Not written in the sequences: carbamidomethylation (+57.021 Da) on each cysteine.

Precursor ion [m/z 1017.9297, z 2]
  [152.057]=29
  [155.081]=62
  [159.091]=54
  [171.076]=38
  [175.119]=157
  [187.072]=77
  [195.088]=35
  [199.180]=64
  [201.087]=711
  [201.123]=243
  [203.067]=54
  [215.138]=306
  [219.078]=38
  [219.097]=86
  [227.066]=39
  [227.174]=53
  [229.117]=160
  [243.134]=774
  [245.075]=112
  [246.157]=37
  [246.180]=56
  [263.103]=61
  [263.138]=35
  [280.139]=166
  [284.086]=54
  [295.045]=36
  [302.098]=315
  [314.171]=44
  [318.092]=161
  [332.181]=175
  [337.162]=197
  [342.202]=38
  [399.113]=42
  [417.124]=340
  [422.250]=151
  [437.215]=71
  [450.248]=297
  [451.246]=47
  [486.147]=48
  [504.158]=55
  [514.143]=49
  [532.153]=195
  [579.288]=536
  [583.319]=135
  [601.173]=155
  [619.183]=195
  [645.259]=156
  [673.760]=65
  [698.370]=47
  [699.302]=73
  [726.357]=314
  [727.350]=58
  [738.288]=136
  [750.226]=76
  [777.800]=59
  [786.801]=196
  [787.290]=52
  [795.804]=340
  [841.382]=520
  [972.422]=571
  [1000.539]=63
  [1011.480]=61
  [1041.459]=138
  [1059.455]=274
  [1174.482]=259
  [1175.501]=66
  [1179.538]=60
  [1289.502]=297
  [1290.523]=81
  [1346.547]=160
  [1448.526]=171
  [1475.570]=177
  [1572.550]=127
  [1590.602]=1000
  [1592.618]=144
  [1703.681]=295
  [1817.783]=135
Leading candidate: AAHGLEFDMSDDGEDILEA
Confidence: 0.99
Other contenders: -
Elemental formula: C85H127N21O35S; Calculated mass: 2033.8524 Da; Mass error: -3.7 ppm; Share of listed intensity explained: 76%; Bonds covered: 14 of 18; Residues whose order the peaks leave open: A1-H3, G13-E14, E18-A19
Marked peaks: {"y2": 219.097, "y3": 332.181, "b3": 280.139, "b4": 337.162, "b5": 450.248, "b6": 579.288, "b7": 726.357, "b8": 841.382, "b9": 972.422, "b10": 1059.455, "b11": 1174.482, "b12": 1289.502, "b12++": 645.259, "b14": 1475.570, "b14++": 738.288, "b15": 1590.602, "b15++": 795.804, "b16": 1703.681, "y2-H2O": 201.087, "y3-H2O": 314.171, "b15-H2O++": 786.801, "a5": 422.250, "internal-GE": 187.072, "internal-HG": 195.088, "internal-IL-CO": 199.180, "internal-DI-CO": 201.123, "internal-SD": 203.067, "internal-LE-CO": 215.138, "internal-MS": 219.078, "internal-ED-H2O": 227.066, "internal-IL": 227.174, "internal-DI": 229.117, "internal-LE": 243.134, "internal-ED": 245.075, "internal-FD": 263.103, "internal-DGE-H2O": 284.086, "internal-DGE": 302.098, "internal-SDD": 318.092, "internal-DIL": 342.202, "internal-DDGE": 417.124, "internal-HGLE": 437.215}

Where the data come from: The study covers Alteromonas macleodii and Ruegeria pomeroyi DSS-3. The sample: strain: DSS-3; material: cells; medium: acetate. Protease: trypsin. The instrument was Orbitrap Fusion.